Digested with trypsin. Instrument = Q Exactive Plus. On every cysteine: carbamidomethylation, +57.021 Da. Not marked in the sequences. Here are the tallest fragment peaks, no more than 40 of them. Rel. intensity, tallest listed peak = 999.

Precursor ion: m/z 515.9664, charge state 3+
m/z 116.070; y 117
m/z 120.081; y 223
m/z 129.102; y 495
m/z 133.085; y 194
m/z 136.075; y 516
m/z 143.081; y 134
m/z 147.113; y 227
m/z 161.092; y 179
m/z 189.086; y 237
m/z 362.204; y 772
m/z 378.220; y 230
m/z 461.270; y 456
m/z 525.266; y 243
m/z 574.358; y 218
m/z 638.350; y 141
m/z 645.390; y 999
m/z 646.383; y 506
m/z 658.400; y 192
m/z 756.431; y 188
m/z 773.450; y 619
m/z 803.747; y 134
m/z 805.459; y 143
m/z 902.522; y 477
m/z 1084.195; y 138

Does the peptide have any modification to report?
No reportable modification.

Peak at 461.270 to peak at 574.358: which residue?
The spacing comes out at 113.088. That corresponds to leucine or isoleucine (L/I), residue mass 113.084.

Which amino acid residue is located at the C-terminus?
Lysine (K)

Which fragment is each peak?
147.11 = y1 +K | 362.20 = y3 +SQ | 461.27 = y4 +V | 574.36 = y5 +L | 645.39 = y6 +A | 189.09 = b2 +ST | 773.45 = b8 | 129.10 = y1-18 | 756.43 = y7-17 | 378.22 = y7-18(2+) | 161.09 = a2

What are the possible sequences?
STTTLGLVQALVSQK
Confidence: secure